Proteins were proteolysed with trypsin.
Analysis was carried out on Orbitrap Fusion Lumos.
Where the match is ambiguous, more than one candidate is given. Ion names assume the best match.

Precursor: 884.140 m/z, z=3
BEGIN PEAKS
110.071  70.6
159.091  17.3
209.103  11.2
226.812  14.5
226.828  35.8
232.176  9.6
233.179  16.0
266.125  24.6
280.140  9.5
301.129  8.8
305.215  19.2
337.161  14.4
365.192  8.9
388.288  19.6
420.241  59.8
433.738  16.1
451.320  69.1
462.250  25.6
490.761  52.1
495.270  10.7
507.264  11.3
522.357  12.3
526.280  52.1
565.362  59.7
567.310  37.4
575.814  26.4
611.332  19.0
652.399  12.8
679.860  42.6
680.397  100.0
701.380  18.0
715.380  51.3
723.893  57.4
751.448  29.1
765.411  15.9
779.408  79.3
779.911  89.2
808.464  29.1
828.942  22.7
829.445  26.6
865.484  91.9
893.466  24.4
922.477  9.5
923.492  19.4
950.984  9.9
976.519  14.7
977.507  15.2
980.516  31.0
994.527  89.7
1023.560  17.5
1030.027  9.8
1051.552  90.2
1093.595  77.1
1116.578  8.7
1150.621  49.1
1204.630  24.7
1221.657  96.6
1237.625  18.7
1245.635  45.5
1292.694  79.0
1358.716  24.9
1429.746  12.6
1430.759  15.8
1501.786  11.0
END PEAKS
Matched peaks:
451.320  y1 +K[+304.2071]
565.362  y2 +N
751.448  y3 +W
808.464  y4 +G
865.484  y5 +G
994.527  y6 +E
1093.595  y7 +V
611.332  y8^2+ +Q
1358.716  y9 +H
679.860  y9^2+
420.241  b1 +[+304.2071]-D
567.310  b2 +F
680.397  b3 +L
923.492  b5 +WG
980.516  b6 +G
1051.552  b7 +A
1150.621  b8 +V
1221.657  b9 +A
1292.694  b10 +A
1429.746  b11 +H
715.380  b11^2+
779.408  b12^2+ +Q
828.942  b13^2+ +V
893.466  b14^2+ +E
976.519  y6-H2O
977.507  y6-NH3
1204.630  y8-NH3
652.399  a3
1023.560  a7
209.103  int AH
266.125  int HQ
280.140  int AAH
301.129  int WN
337.161  int AHQ
365.192  int HQV
110.071  Imm-H
159.091  Imm-W
305.215  intact tag
779.911  b12^2+ M+1
829.445  b13^2+ M+1
1430.759  b11 M+1
What it could be:
1) [+304.2071]-DFLWGGAVAAHQVEGGWNK[+304.2071], 0.99
Modified residues: a TMTpro tag on the N-terminus and a TMTpro tag on K19; Molecular formula: C110[13C]14H182N28[15N]4O32; Monoisotopic mass: 2649.3949 Da; Share of listed intensity explained: 77%; Cleavages seen: 17 of 18; Observed mass: 2649.398 Da; Order not fixed by the main ion series: W4-G5